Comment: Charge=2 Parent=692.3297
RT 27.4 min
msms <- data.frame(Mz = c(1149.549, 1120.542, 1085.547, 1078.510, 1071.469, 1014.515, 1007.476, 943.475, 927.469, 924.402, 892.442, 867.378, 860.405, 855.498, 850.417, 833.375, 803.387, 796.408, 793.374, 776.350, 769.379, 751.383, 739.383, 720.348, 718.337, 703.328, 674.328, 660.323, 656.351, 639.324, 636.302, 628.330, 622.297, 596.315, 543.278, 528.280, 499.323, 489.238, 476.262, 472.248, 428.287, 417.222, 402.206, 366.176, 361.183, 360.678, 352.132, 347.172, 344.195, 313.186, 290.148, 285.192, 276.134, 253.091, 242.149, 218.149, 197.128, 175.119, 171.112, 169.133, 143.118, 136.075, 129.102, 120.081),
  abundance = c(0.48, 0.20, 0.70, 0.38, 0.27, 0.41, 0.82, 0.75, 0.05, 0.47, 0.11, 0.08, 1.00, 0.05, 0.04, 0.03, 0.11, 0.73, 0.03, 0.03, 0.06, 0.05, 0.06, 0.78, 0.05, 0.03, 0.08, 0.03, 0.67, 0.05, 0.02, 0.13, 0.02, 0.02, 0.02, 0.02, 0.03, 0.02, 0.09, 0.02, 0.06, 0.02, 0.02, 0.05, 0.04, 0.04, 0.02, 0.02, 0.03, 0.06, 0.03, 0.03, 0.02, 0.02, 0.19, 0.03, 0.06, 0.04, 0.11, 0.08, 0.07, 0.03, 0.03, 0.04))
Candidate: AVAAFGM(+15.99)PM(+15.99)GPFR
P(correct): 0.99
Chemical formula: C62H94N16O16S2; Precursor error: -1.9 ppm; Intensity explained: 58%; Order taken from the database: A1-V2, P8-M9, G10-F12
Explained peaks: {"860.41": "y8-CH4SO", "1007.48": "y9-CH4SO", "720.35": "y6", "656.35": "y6-CH4SO", "1149.55": "y11-CH4SO", "924.40": "y8", "1078.51": "y10-CH4SO", "1071.47": "y9", "242.15": "b3", "171.11": "b2", "803.39": "y7-CH4SO", "476.26": "y4", "867.38": "y7", "143.12": "a2", "313.19": "b4", "360.68": "y6²⁺", "120.08": "immonium F", "175.12": "y1", "290.15": "internal AAF", "285.19": "a4", "703.33": "y6-NH3", "276.13": "internal AFG", "347.17": "internal AAFG", "352.13": "internal FGM(+15.99)"}

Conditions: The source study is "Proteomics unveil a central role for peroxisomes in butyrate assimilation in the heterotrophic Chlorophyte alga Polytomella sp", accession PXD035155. Source organism: Polytomella sp. SAG 198.80. Recorded for this sample: strain: SAG 198.80; material: cells; medium: HBP medium with butyrate (1 gC/L); time: exponential growth phase. The proteins were cleaved with trypsin. Instrument used: Q Exactive HF.